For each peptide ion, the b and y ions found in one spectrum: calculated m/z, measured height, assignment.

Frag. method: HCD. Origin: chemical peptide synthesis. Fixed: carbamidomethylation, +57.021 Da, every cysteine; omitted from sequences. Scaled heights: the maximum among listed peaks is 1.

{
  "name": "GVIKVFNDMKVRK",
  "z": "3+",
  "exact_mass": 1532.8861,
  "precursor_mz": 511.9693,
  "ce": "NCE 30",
  "productMz": [147.11, 157.10, 265.69, 270.18, 303.21, 331.21, 398.28, 402.28, 445.75, 497.34, 502.77, 519.28, 530.38, 568.82, 632.86, 644.41, 661.42, 689.41, 776.44, 873.48, 890.49, 1037.56, 1136.62],
  "relInt": [0.22, 0.14, 0.04, 0.06, 0.05, 0.85, 0.04, 0.23, 0.05, 0.10, 0.10, 0.34, 0.28, 1.00, 0.96, 0.05, 0.09, 0.80, 0.05, 0.24, 0.03, 0.07, 0.03],
  "assignment": ["y1", "b2", "y4++", "b3", "y2", "y5++", "b4", "y3", "y7++", "b5", "b9++", "y8++", "y4", "y9++", "y10++", "b6", "y5", "y11++", "y6", "b8", "y7", "y8", "y9"]
}

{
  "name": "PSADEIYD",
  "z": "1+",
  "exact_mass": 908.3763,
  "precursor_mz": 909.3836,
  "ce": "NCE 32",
  "productMz": [185.09, 256.13, 297.11, 371.16, 500.20, 613.28],
  "relInt": [0.19, 0.15, 0.08, 0.67, 1.00, 0.28],
  "assignment": ["b2", "b3", "y2", "b4", "b5", "b6"]
}

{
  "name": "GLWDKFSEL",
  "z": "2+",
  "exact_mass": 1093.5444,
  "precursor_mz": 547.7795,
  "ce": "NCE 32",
  "productMz": [132.10, 171.11, 261.14, 357.19, 462.73, 472.22, 495.24, 623.34, 738.37, 747.38, 834.41, 924.45, 963.46],
  "relInt": [0.99, 0.57, 0.07, 0.13, 0.14, 0.11, 0.11, 0.43, 0.96, 0.25, 0.17, 1.00, 0.22],
  "assignment": ["y1", "b2", "y2", "b3", "y7++", "b4", "y4", "y5", "y6", "b6", "b7", "y7", "b8"]
}

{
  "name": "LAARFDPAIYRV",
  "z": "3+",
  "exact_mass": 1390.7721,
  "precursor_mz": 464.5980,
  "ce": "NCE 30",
  "productMz": [118.09, 185.13, 274.19, 275.67, 337.68, 359.72, 386.21, 412.27, 421.73, 437.25, 550.33, 559.34, 568.81, 604.33, 621.37, 639.85, 674.36, 718.42, 771.41, 842.45],
  "relInt": [0.04, 0.13, 0.03, 0.03, 0.14, 0.15, 0.06, 0.02, 0.02, 0.44, 0.71, 0.03, 0.02, 0.63, 0.24, 1.00, 0.66, 0.42, 0.06, 0.22],
  "assignment": ["y1", "b2", "y2", "y4++", "b6++", "y6++", "b7++", "b4", "b8++", "y3", "y4", "b5", "y9++", "y10++", "y5", "y11++", "b6", "y6", "b7", "b8"]
}